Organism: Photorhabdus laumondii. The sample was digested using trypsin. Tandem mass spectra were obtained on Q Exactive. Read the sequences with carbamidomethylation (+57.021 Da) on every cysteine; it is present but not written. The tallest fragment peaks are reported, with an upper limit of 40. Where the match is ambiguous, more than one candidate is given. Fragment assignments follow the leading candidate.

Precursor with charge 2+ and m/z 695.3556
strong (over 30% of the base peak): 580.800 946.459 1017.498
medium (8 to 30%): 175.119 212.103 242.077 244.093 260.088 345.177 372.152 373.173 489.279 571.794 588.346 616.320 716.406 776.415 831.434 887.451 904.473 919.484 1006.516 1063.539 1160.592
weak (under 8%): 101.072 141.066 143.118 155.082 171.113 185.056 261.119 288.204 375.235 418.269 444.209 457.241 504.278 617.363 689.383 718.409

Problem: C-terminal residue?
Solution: Arginine, R.

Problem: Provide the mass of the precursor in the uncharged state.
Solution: 1388.697 Da = 2 × (m/z − 1.00728).

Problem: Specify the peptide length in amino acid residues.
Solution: It contains 14 residues.

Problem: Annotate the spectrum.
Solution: {"y11(2+)": 580.800, "y11": 1160.592, "y10": 1063.539, "y11-18(2+)": 571.794, "y12(2+)": 616.320, "b3-18": 212.103, "y1": 175.119, "y9": 1006.516, "y8": 919.484, "y4": 504.278, "y6": 718.409, "PG internal": 155.082, "y5": 617.363, "y3": 375.235, "y2": 288.204, "b2-18": 141.066}

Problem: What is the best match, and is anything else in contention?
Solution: ASAPGSSNTLESLR (confidence 99%)
Further peaks fit a co-eluting peptide: DSGLADDQVSNIR/2 at m/z 695.33, with b3 260.088, b4 373.173, b5 444.209, y4 489.279, y5 588.346, y6 716.406, y7 831.434, y8 946.459, y9 1017.498